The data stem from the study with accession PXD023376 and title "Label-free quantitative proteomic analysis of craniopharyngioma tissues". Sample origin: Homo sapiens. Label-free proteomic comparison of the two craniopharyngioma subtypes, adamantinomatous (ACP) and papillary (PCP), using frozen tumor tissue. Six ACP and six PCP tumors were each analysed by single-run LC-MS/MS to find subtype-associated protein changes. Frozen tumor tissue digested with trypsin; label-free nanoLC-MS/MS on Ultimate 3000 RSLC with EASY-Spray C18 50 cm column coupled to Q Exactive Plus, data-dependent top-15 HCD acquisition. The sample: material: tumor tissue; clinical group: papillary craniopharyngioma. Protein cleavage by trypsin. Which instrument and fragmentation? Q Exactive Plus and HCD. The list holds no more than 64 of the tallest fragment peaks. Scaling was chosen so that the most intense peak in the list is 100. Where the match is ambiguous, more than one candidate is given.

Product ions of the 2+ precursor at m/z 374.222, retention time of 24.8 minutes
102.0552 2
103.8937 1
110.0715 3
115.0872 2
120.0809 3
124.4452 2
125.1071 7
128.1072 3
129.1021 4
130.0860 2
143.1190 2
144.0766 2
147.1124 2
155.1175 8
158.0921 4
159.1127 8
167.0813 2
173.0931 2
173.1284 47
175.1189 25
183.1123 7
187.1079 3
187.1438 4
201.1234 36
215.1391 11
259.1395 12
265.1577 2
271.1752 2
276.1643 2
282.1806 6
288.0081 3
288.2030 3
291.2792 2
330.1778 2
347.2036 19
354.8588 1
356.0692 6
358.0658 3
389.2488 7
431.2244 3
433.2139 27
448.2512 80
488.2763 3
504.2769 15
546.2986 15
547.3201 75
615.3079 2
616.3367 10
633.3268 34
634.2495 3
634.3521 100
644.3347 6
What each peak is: 175.1189 is y1+, 276.1643 is y2+, 347.2036 is y3+, 448.2512 is y4+, 547.3201 is y5+, 634.3521 is y6+, 201.1234 is b2+, 158.0921 is y1-NH3+, 259.1395 is y2-NH3+, 330.1778 is y3-NH3+, 431.2244 is y4-NH3+, 265.1577 is y5-H2O++, 616.3367 is y6-H2O+, 183.1123 is b2-H2O+, 282.1806 is b3-H2O+, 173.1284 is a2+, 159.1127 is int(SV-CO), 173.0931 is int(TA), 187.1079 is int(SV)
Suggested sequence: LSVTATR
Match confidence: almost certain, 99%
Modifications: none | Formula: C31H58N10O11 | Theoretical neutral mass: 746.4287 Da | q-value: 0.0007 | From protein: Cytochrome b-c1 complex subunit 2, mitochondrial (UQCRC2, P22695) | Precursor neutral mass: 746.429 Da